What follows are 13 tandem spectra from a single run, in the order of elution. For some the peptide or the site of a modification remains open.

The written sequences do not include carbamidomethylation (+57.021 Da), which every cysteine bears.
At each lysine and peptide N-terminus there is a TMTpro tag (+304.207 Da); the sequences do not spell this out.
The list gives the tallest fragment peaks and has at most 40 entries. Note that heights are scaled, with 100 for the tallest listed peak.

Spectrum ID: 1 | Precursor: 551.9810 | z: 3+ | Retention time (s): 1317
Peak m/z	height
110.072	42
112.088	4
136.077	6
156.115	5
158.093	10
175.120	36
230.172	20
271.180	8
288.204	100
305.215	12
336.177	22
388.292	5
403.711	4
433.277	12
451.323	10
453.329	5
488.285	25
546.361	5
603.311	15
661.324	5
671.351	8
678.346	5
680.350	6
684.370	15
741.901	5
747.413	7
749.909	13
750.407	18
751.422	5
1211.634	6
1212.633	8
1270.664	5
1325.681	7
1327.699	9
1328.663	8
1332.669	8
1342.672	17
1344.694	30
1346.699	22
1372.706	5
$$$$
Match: not identified

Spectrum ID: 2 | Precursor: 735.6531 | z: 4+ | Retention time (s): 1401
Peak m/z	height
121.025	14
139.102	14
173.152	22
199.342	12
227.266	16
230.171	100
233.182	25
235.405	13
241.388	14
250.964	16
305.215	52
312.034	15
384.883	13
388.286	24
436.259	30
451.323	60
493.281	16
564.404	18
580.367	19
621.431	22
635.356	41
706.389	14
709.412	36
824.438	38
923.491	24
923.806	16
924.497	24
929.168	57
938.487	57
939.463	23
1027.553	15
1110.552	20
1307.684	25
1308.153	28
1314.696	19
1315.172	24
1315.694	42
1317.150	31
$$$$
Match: MTKGEENKGNNDEEK (probable)
Molecular formula: C99[13C]28H211N25[15N]8O42S; Intensity explained: 28%; Protein: Inositol 1,4,5-trisphosphate receptor 1 (Itpr1, A0A1D5RLA1)
Annotation: tag ion (305.215); b1 (436.259); y1 (451.323); y2 (580.367); y3 (709.412); y4 (824.438); y5 (938.487)

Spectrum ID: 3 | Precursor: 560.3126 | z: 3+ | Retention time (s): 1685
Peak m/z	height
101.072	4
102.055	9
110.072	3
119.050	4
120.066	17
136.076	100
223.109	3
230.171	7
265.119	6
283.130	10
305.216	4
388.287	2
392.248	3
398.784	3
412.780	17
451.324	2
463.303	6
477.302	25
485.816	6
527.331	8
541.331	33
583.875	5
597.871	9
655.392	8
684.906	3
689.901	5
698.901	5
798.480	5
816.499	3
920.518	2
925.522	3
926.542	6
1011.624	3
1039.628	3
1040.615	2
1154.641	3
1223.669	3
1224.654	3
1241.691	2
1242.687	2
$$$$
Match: unidentified

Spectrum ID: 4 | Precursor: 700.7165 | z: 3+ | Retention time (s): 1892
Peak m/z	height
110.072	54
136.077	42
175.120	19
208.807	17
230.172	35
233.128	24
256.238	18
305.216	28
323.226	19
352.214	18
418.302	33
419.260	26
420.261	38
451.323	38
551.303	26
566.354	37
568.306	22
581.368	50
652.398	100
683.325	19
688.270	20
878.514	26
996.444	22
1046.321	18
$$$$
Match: IYAPEAPYTSHDK (probable)
Molecular formula: C84[13C]14H148N18[15N]4O28; Intensity explained: 57%; Protein: Sister chromatid cohesion protein PDS5 homolog A (Pds5a, Q6A026)
Annotation: immonium H (110.072); immonium Y (136.077); tag ion (305.216); y3(2+) (352.214); b1 (418.302); y1 (451.323); y2 (566.354); b2 (581.368); b3 (652.398); b5 (878.514)

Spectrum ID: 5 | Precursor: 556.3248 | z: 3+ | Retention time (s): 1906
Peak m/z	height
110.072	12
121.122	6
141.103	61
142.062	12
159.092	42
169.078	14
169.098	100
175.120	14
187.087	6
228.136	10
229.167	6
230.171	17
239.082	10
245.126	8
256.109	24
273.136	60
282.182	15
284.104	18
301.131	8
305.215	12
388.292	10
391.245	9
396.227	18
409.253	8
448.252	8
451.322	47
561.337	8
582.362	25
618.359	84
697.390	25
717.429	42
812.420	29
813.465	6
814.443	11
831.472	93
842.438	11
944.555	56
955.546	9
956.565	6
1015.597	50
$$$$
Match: no peptide assigned

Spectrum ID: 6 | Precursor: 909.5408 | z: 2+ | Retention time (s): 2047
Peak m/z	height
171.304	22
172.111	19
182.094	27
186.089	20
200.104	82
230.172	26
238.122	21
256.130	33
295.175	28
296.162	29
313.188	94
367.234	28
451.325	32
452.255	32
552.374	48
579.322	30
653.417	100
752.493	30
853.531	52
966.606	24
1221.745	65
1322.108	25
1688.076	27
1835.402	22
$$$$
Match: no reliable match

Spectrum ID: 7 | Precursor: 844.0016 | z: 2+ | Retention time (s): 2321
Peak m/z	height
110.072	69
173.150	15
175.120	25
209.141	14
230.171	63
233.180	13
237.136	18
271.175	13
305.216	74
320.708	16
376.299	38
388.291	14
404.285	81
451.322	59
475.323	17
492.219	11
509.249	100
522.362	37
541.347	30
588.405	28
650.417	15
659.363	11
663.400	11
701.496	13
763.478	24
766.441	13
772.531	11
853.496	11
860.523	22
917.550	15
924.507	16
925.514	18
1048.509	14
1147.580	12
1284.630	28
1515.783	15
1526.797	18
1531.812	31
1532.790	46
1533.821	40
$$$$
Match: VTFNSALAQK (uncertain)
Annotation: tag ion (305.216); b1 (404.285); y1 (451.322); y3 (650.417); b4 (766.441); b6 (924.507); b6+i (925.514)

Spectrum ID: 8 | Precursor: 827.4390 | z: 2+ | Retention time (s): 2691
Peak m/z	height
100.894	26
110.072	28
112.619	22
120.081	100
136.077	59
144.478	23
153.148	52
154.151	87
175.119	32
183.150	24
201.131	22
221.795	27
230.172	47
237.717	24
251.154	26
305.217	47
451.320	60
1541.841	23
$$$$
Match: no confident match

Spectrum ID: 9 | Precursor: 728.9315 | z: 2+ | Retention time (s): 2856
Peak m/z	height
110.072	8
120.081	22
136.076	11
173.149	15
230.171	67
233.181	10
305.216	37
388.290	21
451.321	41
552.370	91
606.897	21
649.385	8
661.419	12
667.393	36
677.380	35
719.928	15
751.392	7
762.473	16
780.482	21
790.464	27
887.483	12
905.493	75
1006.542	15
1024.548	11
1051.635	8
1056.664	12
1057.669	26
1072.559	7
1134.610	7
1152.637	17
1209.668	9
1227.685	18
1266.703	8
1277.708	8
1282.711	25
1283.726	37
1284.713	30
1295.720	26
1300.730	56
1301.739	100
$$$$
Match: ESRLDTK (outside chance); else STPLSDTK (outside chance)
Annotation for the leading candidate: y1 (451.321); y2 (552.370); a3 (649.385); y3 (667.393); b3 (677.380); precursor-H2O(2+) (719.928); y4-H2O (762.473); y4 (780.482); b4 (790.464); b5-H2O (887.483); b5 (905.493); b6 (1006.542)

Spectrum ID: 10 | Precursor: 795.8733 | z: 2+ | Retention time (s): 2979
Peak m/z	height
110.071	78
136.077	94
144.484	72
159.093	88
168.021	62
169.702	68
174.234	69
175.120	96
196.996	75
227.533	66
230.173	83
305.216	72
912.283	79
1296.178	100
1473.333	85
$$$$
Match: none found

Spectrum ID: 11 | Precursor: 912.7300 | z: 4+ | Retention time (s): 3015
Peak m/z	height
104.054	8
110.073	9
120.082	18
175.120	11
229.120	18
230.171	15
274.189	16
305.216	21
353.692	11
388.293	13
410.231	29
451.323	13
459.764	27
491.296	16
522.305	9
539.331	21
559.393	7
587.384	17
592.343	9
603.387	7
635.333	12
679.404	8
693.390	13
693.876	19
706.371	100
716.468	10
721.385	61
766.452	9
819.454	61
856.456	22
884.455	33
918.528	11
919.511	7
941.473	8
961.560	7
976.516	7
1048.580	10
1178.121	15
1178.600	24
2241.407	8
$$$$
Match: not identified

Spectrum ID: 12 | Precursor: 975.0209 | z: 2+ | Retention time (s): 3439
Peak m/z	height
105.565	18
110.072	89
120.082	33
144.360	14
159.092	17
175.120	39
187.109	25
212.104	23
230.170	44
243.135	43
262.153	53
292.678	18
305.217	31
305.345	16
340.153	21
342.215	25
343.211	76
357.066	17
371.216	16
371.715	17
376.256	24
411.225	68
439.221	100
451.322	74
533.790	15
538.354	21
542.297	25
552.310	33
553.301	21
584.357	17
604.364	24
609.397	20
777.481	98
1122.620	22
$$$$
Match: unassigned

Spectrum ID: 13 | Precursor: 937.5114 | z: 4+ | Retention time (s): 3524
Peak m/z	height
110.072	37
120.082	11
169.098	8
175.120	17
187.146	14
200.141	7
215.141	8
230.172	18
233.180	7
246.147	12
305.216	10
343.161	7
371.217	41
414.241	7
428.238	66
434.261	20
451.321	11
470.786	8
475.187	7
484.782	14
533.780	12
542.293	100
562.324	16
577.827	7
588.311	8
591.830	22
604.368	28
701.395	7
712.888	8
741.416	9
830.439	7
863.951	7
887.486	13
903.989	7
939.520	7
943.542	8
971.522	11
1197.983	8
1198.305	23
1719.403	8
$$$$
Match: unknown

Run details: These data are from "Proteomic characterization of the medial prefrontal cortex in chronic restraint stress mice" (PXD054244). The sample was taken from Mus musculus. Conditions of this sample: material: medial prefrontal cortex. The proteins had been digested by trypsin. Spectra from Orbitrap Fusion Lumos.